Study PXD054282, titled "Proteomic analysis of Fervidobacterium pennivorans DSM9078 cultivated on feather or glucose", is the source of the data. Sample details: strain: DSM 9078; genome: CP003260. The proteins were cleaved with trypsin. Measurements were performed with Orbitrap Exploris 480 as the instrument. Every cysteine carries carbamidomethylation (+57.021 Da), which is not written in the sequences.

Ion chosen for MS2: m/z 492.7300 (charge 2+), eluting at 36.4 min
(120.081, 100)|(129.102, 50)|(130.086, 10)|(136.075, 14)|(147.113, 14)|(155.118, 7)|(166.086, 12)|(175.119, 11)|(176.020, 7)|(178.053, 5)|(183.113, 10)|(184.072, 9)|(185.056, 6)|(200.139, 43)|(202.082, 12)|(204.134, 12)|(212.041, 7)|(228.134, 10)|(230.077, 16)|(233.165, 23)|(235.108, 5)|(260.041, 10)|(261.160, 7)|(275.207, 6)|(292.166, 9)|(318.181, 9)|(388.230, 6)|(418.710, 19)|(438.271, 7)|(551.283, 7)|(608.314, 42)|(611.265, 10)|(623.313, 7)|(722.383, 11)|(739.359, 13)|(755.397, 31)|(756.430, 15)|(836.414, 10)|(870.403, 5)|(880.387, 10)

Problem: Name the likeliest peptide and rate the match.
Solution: {"NDFGYNVR": "99%"}

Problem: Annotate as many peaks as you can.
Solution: imm(F) = 120.081, imm(Y) = 136.075, y1 = 175.119, a2 = 202.082, b2 = 230.077, y3 = 388.230, y5 = 608.314, y7 = 870.403

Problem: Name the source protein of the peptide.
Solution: Uncharacterized protein (Ferpe_1924, H9UEN0), residues 393 to 400.

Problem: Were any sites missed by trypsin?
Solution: None present.

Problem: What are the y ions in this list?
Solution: y1, y3, y5 and y7.